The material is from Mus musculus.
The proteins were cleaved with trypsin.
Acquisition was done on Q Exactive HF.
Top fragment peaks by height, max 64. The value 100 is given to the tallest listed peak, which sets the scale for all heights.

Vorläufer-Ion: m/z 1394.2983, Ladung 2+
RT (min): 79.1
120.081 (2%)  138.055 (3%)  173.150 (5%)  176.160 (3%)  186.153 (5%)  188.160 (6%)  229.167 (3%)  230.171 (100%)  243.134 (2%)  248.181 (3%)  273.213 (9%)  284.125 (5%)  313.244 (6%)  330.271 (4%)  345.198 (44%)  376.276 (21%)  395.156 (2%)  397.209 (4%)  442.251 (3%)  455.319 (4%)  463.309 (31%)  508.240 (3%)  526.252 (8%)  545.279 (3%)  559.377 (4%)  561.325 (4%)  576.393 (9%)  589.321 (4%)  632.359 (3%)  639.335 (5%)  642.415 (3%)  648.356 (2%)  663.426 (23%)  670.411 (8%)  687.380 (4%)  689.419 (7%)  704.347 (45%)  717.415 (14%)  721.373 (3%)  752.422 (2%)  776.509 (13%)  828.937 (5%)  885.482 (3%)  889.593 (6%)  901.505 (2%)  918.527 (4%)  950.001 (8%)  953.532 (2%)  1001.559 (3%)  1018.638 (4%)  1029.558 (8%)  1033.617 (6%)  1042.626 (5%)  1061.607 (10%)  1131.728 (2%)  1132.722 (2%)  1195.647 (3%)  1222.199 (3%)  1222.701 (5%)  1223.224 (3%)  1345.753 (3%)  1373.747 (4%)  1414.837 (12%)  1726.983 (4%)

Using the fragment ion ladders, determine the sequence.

For precursor m/z 1394.2983 and charge 2+: neutral mass 2786.582 Da.

For the y series, read from the C-terminus and start from water plus a proton (19.018):
y1 376.276: +357.258 = K(+229.16)
y2 463.309: +87.033 = S
y3 576.393: +113.084 = L/I
y4 663.426: +87.033 = S
y5 776.509: +113.083 = L/I
y6 889.593: +113.084 = L/I
y7 1018.638: +129.045 = E
y8 1131.728: +113.090 = L/I
y(n) 1414.837: +283.109 = residues not identified by this step
y(n) 1726.983: +312.146 = residues not identified by this step
Remainder from the last y ion to MH+: 1060.61 = residues not identified by this step

From a start of one proton (1.007), the b ions read from the N-terminal end:
b1 345.198: +344.191 = D with the terminal +229.16
b2 442.251: +97.053 = P
b3 589.321: +147.070 = F
b4 704.347: +115.026 = D
b5 1061.607: +357.260 = K(+229.16)
b(n) 1373.747: +312.140 = residues not identified by this step

So far the sequence reads (+229.16)-DPFDK(+229.16)[gap 312.140][gap 283.109]LELLSLSK(+229.16), with masses in place of the unread parts. Each L may be isoleucine.

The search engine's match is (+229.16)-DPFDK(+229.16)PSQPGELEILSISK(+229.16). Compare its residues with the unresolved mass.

Gap 312.140 -> PSQ (312.143)
Gap 283.109 -> PGE (283.117)
Peptide mass: 2786.567 Da (calculated).

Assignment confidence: 99%
Ion assignments:
mz,ion
376.276,y1
463.309,y2
576.393,y3
663.426,y4
776.509,y5
889.593,y6
1018.638,y7
1131.728,y8
1414.837,y11
1726.983,y14
1042.626,y15^2
1222.199,y18^2
345.198,b1
442.251,b2
589.321,b3
704.347,b4
1061.607,b5
1373.747,b8
828.937,b11^2
885.482,b12^2
950.001,b13^2
1033.617,y15-H2O^2
561.325,a3
1345.753,a8
243.134,internal EL
284.125,internal PGE
397.209,internal PGEL
455.319,internal K(+229.16)P
526.252,internal PGELE
639.335,internal PGELEI
670.411,internal K(+229.16)PSQ
717.415,internal PFDK(+229.16)
901.505,internal PFDK(+229.16)PS
120.081,Imm-F
230.171,cleaved tag
1132.722,y8 isotope
1222.701,y18^2 isotope